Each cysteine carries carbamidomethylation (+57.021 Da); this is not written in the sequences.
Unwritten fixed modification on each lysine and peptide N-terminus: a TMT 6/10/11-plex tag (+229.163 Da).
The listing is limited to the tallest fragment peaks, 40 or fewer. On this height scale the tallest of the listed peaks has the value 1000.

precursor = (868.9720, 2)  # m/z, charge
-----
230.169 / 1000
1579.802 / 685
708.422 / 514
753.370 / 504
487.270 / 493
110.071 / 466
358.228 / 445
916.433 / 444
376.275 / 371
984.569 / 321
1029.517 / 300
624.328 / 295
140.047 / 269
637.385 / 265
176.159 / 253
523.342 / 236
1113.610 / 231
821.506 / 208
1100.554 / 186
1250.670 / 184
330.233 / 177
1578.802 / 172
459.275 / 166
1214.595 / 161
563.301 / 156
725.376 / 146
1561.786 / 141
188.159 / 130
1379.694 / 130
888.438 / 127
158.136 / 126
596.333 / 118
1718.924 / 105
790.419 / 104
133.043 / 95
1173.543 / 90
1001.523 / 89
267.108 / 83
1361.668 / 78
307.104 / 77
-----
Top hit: QEHEYIANFK
Reliability: 99%
Modifications: only the fixed ones
Precursor error: -0.3 ppm
From protein: Microtubule-associated protein RP/EB family member 1 (NEMVEDRAFT_v1g196354, A7RFB4)
Residues: 67-76
Protein's organism: Nematostella vectensis
Peak assignments: 376.275 -> y1, 523.342 -> y2, 637.385 -> y3, 708.422 -> y4, 821.506 -> y5, 984.569 -> y6, 1113.610 -> y7, 1250.670 -> y8, 358.228 -> b1, 487.270 -> b2, 624.328 -> b3, 753.370 -> b4, 916.433 -> b5, 1029.517 -> b6, 1100.554 -> b7, 1214.595 -> b8, 1361.668 -> b9, 330.233 -> a1, 459.275 -> a2, 596.333 -> a3, 725.376 -> a4, 888.438 -> a5, 1001.523 -> a6, 267.108 -> int. EH, 110.071 -> H immonium, 230.169 -> intact tag

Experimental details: This sample is of Nematostella vectensis origin. Recorded for this sample: material: decellularized mesoglea (extracellular matrix). The peptides come from proteins digested with trypsin. The mass spectrometer used for acquisition was Q Exactive.